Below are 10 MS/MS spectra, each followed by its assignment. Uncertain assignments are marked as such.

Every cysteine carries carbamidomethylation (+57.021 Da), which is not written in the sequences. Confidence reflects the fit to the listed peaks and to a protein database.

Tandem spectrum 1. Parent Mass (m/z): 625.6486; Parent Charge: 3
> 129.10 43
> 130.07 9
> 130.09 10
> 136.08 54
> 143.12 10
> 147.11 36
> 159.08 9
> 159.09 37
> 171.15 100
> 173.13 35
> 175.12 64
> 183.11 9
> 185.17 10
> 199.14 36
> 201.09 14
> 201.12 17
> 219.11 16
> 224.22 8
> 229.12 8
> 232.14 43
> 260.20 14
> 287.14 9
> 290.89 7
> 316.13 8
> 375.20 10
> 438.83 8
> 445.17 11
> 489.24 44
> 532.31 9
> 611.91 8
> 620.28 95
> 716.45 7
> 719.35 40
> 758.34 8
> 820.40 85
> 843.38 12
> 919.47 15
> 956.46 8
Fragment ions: 175.12: y1 +R | 375.20: y3 +AE | 489.24: y4 +N | 620.28: y5 +M | 719.35: y6 +V | 820.40: y7 +T | 919.47: y8 +V | 199.14: b2 +VV | 843.38: b7 | 956.46: b8 +I | 287.14: y2-NH3 | 171.15: a2 | 173.13: int VT-CO | 183.11: int VT-H2O | 201.09: int AE | 201.12: int VT | 316.13: int EW | 445.17: int EWE | 159.09: immonium W
Leading candidate: VVAEWEEIVTVMNAER 99%
Monoisotopic mass: 1873.9244 Da
Share of listed intensity explained: 67%
Cleavages seen: 9 of 15
Protein's organism: Sordaria macrospora

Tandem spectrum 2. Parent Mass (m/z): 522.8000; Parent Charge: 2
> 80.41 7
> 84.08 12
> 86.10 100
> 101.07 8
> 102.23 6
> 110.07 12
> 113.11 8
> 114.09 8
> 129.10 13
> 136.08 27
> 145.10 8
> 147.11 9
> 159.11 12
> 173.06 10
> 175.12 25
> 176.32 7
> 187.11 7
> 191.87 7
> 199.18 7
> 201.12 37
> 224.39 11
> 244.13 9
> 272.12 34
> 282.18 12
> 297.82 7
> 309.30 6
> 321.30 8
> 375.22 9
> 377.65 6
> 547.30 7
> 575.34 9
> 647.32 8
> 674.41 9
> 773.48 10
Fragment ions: 147.11: y1 +K | 375.22: y3 +VE | 575.34: y5 +TV | 674.41: y6 +V | 773.48: y7 +V | 173.06: b2 +DG | 272.12: b3 +V | 129.10: y1-H2O | 244.13: a3 | 84.08: immonium K-NH3
Leading candidate: DGVVVTVVEK 99%
Monoisotopic mass: 1043.5863 Da
Share of listed intensity explained: 26%
Cleavages seen: 6 of 9
Protein's organism: Sordaria macrospora

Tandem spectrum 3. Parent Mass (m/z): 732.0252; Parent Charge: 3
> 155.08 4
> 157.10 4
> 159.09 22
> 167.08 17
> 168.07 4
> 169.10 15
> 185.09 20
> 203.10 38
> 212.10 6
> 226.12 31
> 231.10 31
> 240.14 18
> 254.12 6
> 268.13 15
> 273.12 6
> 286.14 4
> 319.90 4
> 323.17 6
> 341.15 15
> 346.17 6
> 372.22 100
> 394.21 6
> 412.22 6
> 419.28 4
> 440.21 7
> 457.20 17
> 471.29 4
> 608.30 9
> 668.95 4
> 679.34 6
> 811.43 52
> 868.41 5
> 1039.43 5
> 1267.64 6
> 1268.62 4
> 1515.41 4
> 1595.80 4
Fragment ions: 372.22: y3 +PQK | 471.29: y4 +V | 811.43: y7 +PNE | 1267.64: y12 | 231.10: b2 +TE | 203.10: a2 | 157.10: int PS-CO | 167.08: int PS-H2O | 169.10: int PA | 185.09: int PS | 212.10: int PN | 226.12: int QP | 240.14: int PAA | 273.12: int SGQ | 341.15: int PNE | 457.20: int PSSGQ
Leading candidate: TEPSTPAATAPSSGQPNEVPQK 60%

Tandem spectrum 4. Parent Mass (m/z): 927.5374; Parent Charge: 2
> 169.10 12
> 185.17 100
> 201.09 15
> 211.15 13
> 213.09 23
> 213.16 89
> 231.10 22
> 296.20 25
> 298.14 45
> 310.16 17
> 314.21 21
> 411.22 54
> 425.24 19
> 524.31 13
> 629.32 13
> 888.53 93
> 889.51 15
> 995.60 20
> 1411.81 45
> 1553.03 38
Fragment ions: 888.53: y8 | 1411.81: y13 | 213.16: b2 +LV | 314.21: b3 +T | 296.20: b3-H2O | 425.24: b4-H2O | 185.17: a2 | 169.10: int PA | 201.09: int AE | 211.15: int IP | 213.09: int TE-H2O | 231.10: int TE | 298.14: int EPA | 411.22: int PAEI | 524.31: int PAEII
Leading candidate: LVTEPAEIIPLFEAALK 90%
Monoisotopic mass: 1853.0550 Da
Share of listed intensity explained: 85%
Cleavages seen: 4 of 16
Protein's organism: Sordaria macrospora

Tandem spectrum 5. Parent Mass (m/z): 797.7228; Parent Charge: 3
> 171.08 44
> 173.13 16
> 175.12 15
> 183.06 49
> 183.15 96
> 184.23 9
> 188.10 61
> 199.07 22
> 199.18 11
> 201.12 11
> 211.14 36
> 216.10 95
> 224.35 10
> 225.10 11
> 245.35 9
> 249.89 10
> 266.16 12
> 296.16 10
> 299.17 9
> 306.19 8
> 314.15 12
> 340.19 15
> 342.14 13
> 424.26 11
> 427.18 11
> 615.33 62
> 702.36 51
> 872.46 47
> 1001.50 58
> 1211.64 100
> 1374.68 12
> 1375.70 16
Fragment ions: 615.33: y5 | 702.36: y6 +S | 872.46: y8 +GL | 1001.50: y9 +E | 1211.64: y11 +PI | 216.10: b2 +NT | 266.16: y2-H2O | 199.07: b2-NH3 | 342.14: b4-H2O | 188.10: a2 | 173.13: int LS-CO | 183.15: int PI-CO | 201.12: int LS | 211.14: int PI | 340.19: int PIE
Leading candidate: NTSGGQGSNTIYPIEGLSPFSHK 90%
Monoisotopic mass: 2390.1503 Da
Share of listed intensity explained: 73%
Cleavages seen: 6 of 22
Protein's organism: Sordaria macrospora

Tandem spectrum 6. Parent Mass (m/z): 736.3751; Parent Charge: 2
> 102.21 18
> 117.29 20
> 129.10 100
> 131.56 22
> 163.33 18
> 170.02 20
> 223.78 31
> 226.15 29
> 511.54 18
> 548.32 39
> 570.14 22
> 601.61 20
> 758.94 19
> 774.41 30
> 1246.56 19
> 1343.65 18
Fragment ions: 548.32: y4 | 774.41: y6 +PE | 1343.65: y11 | 226.15: b2 +KP
Leading candidate: KPDDELPEPYLR 90%
Monoisotopic mass: 1470.7355 Da
Share of listed intensity explained: 26%
Cleavages seen: 4 of 11
Protein's organism: Sordaria macrospora

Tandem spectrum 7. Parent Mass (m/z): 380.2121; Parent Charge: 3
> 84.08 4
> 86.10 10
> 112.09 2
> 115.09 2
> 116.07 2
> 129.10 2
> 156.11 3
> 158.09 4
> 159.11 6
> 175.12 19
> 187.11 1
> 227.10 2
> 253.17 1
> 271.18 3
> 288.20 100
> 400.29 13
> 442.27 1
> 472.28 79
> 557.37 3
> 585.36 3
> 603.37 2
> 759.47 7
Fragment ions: 175.12: y1 +R | 288.20: y2 +L | 158.09: y1-NH3 | 271.18: y2-NH3 | 84.08: immonium K-NH3 | 86.10: immonium L/I | 112.09: immonium R-NH3
Leading candidate: IKDHEDLLR 90%
Monoisotopic mass: 1137.6142 Da
Share of listed intensity explained: 53%
Cleavages seen: 2 of 8
Protein's organism: Sordaria macrospora

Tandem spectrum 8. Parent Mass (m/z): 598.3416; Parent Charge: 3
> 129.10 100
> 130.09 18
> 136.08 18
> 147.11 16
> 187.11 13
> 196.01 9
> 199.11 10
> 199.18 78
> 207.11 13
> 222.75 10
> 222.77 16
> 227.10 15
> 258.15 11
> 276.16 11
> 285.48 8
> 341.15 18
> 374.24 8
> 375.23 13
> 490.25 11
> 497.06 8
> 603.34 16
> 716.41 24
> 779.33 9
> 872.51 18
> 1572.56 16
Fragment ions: 147.11: y1 +K | 276.16: y2 +E | 375.23: y3 +V | 490.25: y4 +D | 603.34: y5 +I | 716.41: y6 +L | 872.51: y8 +GV | 129.10: y1-H2O | 130.09: y1-NH3 | 258.15: y2-H2O | 199.18: a2 | 199.11: int PE-CO | 227.10: int PE | 341.15: int PDQ
Leading candidate: IIKPDQPEGVLIDVEK 90%
Monoisotopic mass: 1791.9982 Da
Share of listed intensity explained: 74%
Cleavages seen: 7 of 15
Protein's organism: Sordaria macrospora

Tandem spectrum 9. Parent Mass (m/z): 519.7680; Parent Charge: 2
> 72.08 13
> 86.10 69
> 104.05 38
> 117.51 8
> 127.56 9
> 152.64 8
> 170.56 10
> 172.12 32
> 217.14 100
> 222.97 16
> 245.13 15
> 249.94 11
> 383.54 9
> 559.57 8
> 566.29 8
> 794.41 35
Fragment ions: 566.29: y4 | 794.41: y6 +LD | 245.13: b2 +MI | 217.14: a2 | 72.08: immonium V | 86.10: immonium L/I | 104.05: immonium M
Leading candidate: MILDEVYR 90%
Monoisotopic mass: 1037.5216 Da
Share of listed intensity explained: 71%
Cleavages seen: 2 of 7
Protein's organism: Sordaria macrospora

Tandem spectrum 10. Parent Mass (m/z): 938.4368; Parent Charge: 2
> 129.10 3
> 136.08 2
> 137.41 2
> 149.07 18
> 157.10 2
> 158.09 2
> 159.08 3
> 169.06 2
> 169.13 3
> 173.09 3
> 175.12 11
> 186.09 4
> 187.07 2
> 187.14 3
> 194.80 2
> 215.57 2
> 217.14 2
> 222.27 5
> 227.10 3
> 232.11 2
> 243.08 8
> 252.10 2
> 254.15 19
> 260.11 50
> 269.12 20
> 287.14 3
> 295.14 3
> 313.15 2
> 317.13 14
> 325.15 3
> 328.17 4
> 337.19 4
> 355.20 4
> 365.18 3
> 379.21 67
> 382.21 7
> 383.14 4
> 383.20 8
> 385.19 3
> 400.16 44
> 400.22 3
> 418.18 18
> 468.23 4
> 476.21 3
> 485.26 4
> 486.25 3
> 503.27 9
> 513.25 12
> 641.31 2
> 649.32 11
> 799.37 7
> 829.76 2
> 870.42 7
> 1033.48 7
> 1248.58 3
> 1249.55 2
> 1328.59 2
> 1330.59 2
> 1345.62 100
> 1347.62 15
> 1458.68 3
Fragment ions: 175.12: y1 +R | 379.21: y3 +GF | 641.31: y5 +FD | 799.37: y7 +GT | 870.42: y8 +A | 1033.48: y9 +Y | 1248.58: y11 +SQ | 1345.62: y12 +P | 260.11: b2 +MQ | 317.13: b3 +G | 418.18: b4 +T | 158.09: y1-NH3 | 1328.59: y12-NH3 | 243.08: b2-NH3 | 400.16: b4-H2O | 513.25: b5-H2O | 232.11: a2 | 159.08: int GT | 186.09: int QG | 269.12: int QGT-H2O | 287.14: int QGT | 295.14: int PSQ-H2O | 313.15: int PSQ | 400.22: int QGTI | 476.21: int PSQY | 136.08: immonium Y
Leading candidate: MQGTIPSQYAGTFDGFR 99%
Monoisotopic mass: 1874.8621 Da
Share of listed intensity explained: 71%
Cleavages seen: 11 of 16
Protein's organism: Sordaria macrospora

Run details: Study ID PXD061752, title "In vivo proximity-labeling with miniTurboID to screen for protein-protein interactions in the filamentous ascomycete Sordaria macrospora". The sample originates from Sordaria macrospora. Mycelium grown 3 days in BMM, biotin pulse; lysis, Strep-Tactin affinity capture of biotinylated proteins, SDS-PAGE, in-gel trypsin digestion, C18 StageTips; nanoLC C18 on Q Exactive HF, data-dependent top10 HCD; MaxQuant LFQ. Cleavage enzyme: trypsin. Source instrument: Q Exactive HF. Peaks come from MaxQuant's processed lists, in which most multiply charged fragments are given as 1+.